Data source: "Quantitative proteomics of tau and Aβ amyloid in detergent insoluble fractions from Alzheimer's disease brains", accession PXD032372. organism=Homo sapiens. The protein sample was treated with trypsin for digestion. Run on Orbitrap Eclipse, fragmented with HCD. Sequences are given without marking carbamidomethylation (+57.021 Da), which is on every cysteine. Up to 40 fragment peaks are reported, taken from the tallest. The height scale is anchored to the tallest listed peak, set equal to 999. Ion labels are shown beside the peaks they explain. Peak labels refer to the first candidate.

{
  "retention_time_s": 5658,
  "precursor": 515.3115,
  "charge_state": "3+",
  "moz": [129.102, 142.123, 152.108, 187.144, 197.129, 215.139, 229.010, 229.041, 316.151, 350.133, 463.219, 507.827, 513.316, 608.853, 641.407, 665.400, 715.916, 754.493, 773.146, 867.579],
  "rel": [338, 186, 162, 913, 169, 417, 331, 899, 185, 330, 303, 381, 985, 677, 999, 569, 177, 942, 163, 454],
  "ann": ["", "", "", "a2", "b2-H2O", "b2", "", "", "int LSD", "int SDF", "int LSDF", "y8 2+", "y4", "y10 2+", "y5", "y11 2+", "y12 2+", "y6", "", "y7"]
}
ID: LTLSDFLIKPIQR [99%]
PTMs: none
Molecular formula: C72H122N18O19
Precursor error: -0.4 ppm
Bond coverage: 8 of 12
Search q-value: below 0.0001
Source protein: Kalirin (KALRN, O60229)
Protein's organism: Homo sapiens
Measured neutral mass: 1542.913 Da
Order not fixed by the main ion series: S4-D5, P10-R13